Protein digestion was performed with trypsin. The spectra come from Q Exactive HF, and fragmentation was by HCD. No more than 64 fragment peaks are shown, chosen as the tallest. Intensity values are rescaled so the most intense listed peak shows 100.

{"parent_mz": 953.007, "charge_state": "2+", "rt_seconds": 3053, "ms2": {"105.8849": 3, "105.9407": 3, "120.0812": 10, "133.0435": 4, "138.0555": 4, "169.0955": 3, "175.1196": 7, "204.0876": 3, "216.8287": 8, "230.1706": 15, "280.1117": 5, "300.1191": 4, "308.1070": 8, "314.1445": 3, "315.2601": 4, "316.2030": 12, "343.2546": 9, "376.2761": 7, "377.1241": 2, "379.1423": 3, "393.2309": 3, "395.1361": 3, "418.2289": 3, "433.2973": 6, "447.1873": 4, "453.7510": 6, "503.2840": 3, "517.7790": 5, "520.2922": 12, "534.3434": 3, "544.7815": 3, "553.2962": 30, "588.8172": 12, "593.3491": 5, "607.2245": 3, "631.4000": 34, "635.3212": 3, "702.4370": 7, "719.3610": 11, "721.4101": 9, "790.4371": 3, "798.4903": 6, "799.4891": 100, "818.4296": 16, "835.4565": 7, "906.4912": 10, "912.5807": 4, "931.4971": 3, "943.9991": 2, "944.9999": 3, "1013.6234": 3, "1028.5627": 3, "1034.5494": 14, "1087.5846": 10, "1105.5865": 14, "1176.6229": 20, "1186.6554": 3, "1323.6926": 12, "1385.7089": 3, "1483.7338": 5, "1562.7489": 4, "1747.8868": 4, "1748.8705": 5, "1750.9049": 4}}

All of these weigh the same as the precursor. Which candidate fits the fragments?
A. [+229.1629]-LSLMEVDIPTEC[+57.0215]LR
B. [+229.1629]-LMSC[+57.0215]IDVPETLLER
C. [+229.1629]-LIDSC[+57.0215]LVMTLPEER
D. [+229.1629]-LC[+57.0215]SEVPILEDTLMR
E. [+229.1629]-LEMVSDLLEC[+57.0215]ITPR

Final answer: D, [+229.1629]-LC[+57.0215]SEVPILEDTLMR. In terms of matched b and y ions, the counts are 3 for A, 3 for B, 6 for C, 12 for D and 3 for E.

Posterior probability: 0.99
Peaks accounted for: 818.4296 [b5], 230.1706 [tag ion], 520.2922 [y4], 719.3610 [b4], 1087.5846 [y9], 343.2546 [b1], 175.1196 [y1], 315.2601 [a1], 133.0435 [imm C(cam)], 1562.7489 [y13], 1385.7089 [b10], 1028.5627 [b7], 635.3212 [y5], 503.2840 [b2], 1186.6554 [y10], 790.4371 [a5], 943.9991 [precursor-H2O²⁺]
Probable co-eluting peptide: [+229.1629]-YSIQNAQAAFC[+57.0215]FSETIPAPTGK[+229.1629], charge 3, m/z 953.83; its peaks: 376.2761 [y1], 433.2973 [y2], 534.3434 [y3], 593.3491 [b3], 631.4000 [y4], 702.4370 [y5], 721.4101 [b4], 799.4891 [y6], 835.4565 [b5], 906.4912 [b6], 1013.6234 [y8], 1034.5494 [b7], 1105.5865 [b8], 1176.6229 [b9], 1323.6926 [b10]